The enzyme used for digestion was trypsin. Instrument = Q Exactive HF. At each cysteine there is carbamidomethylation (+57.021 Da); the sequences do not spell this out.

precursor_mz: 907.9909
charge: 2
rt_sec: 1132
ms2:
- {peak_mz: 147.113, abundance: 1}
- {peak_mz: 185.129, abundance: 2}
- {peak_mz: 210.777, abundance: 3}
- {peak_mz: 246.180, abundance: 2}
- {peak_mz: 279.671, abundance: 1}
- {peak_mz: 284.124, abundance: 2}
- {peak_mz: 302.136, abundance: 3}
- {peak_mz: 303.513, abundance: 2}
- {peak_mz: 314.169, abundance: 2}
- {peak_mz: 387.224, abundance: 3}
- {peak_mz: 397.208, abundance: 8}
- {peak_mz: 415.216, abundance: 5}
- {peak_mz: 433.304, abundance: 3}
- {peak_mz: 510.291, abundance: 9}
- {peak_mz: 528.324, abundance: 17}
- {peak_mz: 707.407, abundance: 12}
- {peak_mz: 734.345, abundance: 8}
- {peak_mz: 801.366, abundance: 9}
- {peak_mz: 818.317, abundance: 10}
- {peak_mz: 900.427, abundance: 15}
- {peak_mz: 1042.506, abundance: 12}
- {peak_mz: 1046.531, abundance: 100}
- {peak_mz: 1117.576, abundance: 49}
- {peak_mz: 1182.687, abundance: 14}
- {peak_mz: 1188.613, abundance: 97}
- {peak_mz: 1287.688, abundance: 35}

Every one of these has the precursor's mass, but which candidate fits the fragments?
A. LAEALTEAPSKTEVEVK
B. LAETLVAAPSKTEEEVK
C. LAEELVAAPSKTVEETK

It's B: LAETLVAAPSKTEEEVK.

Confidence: 99%
Explained peaks: y1 +K at 147.113, y2 +V at 246.180, y6 at 734.345, y9 +PSK at 1046.531, y10 +A at 1117.576, y11 +A at 1188.613, y12 +V at 1287.688, b2 +LA at 185.129, b3 +E at 314.169, b4 +T at 415.216, b12 at 1182.687, b4-18 at 397.208, b5-18 at 510.291, a4 at 387.224, int. AET-18 at 284.124, int. AET at 302.136